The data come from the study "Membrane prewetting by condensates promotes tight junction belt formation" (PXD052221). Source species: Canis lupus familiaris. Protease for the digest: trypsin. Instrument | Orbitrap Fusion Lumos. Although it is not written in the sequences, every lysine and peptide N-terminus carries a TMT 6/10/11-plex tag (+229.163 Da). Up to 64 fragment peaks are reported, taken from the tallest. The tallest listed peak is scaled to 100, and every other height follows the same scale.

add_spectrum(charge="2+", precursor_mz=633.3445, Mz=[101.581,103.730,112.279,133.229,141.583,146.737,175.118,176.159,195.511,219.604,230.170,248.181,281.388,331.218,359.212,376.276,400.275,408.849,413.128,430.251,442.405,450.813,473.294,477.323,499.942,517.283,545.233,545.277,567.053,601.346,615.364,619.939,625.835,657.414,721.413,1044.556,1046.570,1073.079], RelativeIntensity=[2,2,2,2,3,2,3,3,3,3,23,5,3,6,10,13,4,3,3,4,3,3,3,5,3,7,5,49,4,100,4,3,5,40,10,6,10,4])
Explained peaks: y1 +K 376.28 | y2 +T 477.32 | y4 +PM[Oxidation] 721.41 | b1 +E 359.21 | b2 +A 430.25 | b3 +D 545.28 | y4-CH4SO 657.41 | a1 331.22 | a3 517.28 | prec-CH4SO++ 601.35 | whole tag 230.17
Possible sequences:
* EADPM[Oxidation]TK	0.95
Theoretical neutral mass: 1264.6739 Da; Precursor error: +0.4 ppm; Cleavages seen: 5 of 6; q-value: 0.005; Measured neutral mass: 1264.674 Da; Order not fixed by the main ion series: P4-M5